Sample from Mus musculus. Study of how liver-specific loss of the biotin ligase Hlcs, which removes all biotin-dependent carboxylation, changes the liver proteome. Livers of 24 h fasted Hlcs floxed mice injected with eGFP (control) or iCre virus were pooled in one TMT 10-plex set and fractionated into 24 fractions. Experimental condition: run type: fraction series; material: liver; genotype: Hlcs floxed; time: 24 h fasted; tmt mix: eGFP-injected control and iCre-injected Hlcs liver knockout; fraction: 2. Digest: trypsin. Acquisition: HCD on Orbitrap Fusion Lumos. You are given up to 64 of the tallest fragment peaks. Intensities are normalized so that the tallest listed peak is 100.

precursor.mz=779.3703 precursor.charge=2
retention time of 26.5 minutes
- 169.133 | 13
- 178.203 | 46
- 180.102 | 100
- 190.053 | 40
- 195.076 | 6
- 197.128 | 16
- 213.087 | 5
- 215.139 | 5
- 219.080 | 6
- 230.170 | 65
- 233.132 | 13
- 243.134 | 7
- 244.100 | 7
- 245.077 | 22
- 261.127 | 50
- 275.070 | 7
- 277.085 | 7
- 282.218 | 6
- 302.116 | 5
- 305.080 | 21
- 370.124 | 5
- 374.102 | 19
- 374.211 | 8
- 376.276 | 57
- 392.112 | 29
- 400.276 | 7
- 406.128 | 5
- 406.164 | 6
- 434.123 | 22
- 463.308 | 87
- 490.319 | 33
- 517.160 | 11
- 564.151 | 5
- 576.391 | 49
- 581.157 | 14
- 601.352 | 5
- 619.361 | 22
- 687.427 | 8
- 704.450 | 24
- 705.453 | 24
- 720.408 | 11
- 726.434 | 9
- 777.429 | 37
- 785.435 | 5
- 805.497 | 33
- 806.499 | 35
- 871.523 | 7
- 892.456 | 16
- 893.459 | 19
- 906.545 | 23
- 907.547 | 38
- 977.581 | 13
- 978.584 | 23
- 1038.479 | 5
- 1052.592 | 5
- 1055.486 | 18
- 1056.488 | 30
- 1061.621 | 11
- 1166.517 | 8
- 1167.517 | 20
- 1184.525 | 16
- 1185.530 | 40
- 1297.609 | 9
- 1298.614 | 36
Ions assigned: 376.276 y1+ | 463.308 y2+ | 576.391 y3+ | 704.450 y4+ | 805.497 y5+ | 906.545 y6+ | 977.581 y7+ | 190.053 b1+ | 305.080 b2+ | 434.123 b3+ | 581.157 b4+ | 687.427 y4-NH3+ | 370.124 b3-CH4SO+ | 517.160 b4-CH4SO+ | 277.085 a2+ | 406.128 a3+ | 374.102 internal DEM(+15.99)-H2O | 392.112 internal DEM(+15.99) | 230.170 whole tag
Call: (+42.01)-M(+15.99)DEM(+15.99)ATTQISK(+229.16)
Chance of being right: 99%
Also possible: nothing close
Modifications: acetylation on the N-terminus, oxidation on M1, oxidation on M4 and a TMT 6/10/11-plex tag on K11; Calculated mass: 1556.7265 Da; Precursor mass error: -0.3 ppm; Matched intensity: 39%; Backbone bonds with an ion: 10 of 10; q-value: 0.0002; From protein: Plastin-3 (Pls3, Q99K51); Residues: 1-11; Species: Mus musculus; Precursor neutral mass: 1556.726 Da